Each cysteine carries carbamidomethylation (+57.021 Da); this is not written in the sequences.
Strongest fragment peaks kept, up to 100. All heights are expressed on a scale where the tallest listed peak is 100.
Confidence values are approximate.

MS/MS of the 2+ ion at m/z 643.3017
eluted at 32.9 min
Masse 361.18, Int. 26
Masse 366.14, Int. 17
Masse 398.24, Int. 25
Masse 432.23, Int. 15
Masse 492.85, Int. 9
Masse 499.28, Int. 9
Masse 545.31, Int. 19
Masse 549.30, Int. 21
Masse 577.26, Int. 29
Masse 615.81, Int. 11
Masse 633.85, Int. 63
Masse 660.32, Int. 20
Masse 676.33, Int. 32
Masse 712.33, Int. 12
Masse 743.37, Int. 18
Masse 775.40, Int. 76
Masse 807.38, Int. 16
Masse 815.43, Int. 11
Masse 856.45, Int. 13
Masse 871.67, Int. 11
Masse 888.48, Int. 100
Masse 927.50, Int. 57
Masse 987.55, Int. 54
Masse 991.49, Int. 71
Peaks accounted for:
ion	m/z
y(4)	545.31
y(5)	660.32
y(6)	807.38
y(8)	991.49
y(7)-CH4SO	856.45
Rank 1: YMALM[Oxidation]DLQER, probability 0.90
Mods: oxidation on M5
Mass error: +3.6 ppm
Cleavages seen: 4 of 9
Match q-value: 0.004
Precursor neutral mass: 1284.589 Da
Residues whose order the peaks leave open: Y1-M2, A3-L4, L7-R10
Apparently also in the isolation window: GIQVIVVTDGER/2 at m/z 643.36, with b(4) 398.24, y(5) 577.26, y(6) 676.33, y(7) 775.40, y(8) 888.48, y(9) 987.55

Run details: Species sampled: Arabidopsis thaliana. Sample details: strain: Col-0; time: 2.5 weeks growth; medium: soil, 16 hour photoperiod. For digestion, trypsin was used. Instrument = Q Exactive.